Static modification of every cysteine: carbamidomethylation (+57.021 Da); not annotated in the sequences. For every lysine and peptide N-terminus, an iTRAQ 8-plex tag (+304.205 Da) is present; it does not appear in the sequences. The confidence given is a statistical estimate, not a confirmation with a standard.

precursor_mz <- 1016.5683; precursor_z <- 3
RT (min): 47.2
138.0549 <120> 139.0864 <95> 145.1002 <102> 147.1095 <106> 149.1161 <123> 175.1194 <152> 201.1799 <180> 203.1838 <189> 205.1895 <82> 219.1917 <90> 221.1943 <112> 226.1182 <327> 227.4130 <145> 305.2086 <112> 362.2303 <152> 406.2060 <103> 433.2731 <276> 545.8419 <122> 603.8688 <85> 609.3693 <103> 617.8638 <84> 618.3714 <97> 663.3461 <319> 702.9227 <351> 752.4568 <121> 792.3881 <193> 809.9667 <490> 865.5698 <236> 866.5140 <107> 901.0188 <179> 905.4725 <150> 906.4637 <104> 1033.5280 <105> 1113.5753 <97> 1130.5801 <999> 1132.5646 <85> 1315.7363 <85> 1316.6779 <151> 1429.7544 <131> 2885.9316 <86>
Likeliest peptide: GAKPQGSLGVDISVPQIEGSISGSR
Conf.: 99%
Mods: only the fixed ones; Chemical formula: C117[13C]14H223N37[15N]2O43; Calculated mass: 3046.6872 Da; Backbone bonds with an ion: 16 of 24; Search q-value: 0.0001; Protein's organism: Capra hircus; Measured neutral mass: 3046.683 Da; Order not fixed by the main ion series: P4-Q5, G6-S7, L8-G9, S13-V14, G19-I21, S22-S24
Ion assignments: 175.1194 is y1 | 226.1182 is PQ internal | 362.2303 is b1 | 406.2060 is y4 | 433.2731 is b2 | 545.8419 is b5^2 | 609.3693 is b7-NH3^2 | 617.8638 is b7^2 | 618.3714 is b7^2 13C | 663.3461 is y7 | 702.9227 is b9^2 | 752.4568 is b10^2 | 792.3881 is y8 | 809.9667 is b11^2 | 865.5698 is b3 | 866.5140 is b12^2 | 901.0188 is b13-H2O^2 | 905.4725 is y9 | 1033.5280 is y10 | 1113.5753 is y11-NH3 | 1130.5801 is y11 | 1316.6779 is y13 | 1429.7544 is y14

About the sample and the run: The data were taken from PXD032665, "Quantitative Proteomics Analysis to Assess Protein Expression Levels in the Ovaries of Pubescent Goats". Organism(s): Capra hircus. Recorded for this sample: strain: Anhui white goat; material: ovary; itraq mix: prepubertal and pubertal ovaries. The protease here was trypsin. Mass spectrometer: Q Exactive HF.